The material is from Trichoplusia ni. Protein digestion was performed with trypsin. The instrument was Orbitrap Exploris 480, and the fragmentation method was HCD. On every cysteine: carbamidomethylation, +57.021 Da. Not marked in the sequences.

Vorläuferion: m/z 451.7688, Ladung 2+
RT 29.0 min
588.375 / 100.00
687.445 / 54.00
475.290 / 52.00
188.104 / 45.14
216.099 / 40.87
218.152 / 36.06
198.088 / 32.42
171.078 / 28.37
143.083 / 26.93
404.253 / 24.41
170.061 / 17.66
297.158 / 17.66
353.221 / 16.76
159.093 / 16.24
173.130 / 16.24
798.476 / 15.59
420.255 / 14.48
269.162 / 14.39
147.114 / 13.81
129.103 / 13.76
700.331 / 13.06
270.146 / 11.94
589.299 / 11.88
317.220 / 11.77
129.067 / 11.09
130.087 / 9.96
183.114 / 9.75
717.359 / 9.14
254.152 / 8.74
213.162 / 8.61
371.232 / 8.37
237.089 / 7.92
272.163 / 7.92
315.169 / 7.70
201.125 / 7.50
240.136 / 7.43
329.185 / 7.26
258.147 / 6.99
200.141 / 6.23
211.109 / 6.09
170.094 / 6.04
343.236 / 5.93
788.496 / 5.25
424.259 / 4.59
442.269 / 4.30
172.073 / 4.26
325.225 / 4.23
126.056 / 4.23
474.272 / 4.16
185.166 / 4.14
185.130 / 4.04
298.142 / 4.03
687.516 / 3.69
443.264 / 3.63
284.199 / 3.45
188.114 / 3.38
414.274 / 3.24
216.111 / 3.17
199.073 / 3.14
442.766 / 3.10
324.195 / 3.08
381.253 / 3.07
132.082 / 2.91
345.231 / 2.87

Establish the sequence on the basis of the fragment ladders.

With m/z 451.7688 and charge 2+, the precursor has a neutral mass of 901.523 Da.

The y series is read from the C-terminus and starts from water plus a proton (19.018):
y1 147.114: +128.096 = K
y2 218.152: +71.038 = A
y3 317.220: +99.068 = V
y4 404.253: +87.033 = S
y5 475.290: +71.037 = A
y6 588.375: +113.085 = L/I
y7 687.445: +99.070 = V
y8 788.496: +101.051 = T
How far from the last y ion to MH+? 114.03 = N

Reading from the N-terminal end, the b series starts at a proton (1.007):
b2 216.099: +215.092 = a gap that may be N + T, or Q + S (this step gives no order)
b3 315.169: +99.070 = V

Sequence matched: NTVLASVAK (theoretical mass 901.523 Da). Telling L from I takes more than these masses.

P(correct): 99%
Ion assignments: {"y1-18": 129.103, "y1-17": 130.087, "y1": 147.114, "int. LA": 185.130, "int. VL-28": 185.166, "a2": 188.104, "b2-18": 198.088, "b2-17": 199.073, "y2-18": 200.141, "y2-17": 201.125, "int. VL": 213.162, "b2": 216.099, "y2": 218.152, "int. ASV-18": 240.136, "int. LAS-18": 254.152, "int. ASV": 258.147, "int. LAS": 272.163, "int. VLA": 284.199, "b3-18": 297.158, "b3-17": 298.142, "b3": 315.169, "y3": 317.220, "int. ASVA": 329.185, "int. VLAS": 371.232, "y4": 404.253, "prec-18^2": 442.766, "y5": 475.290, "y6": 588.375, "y7": 687.445, "y8": 788.496}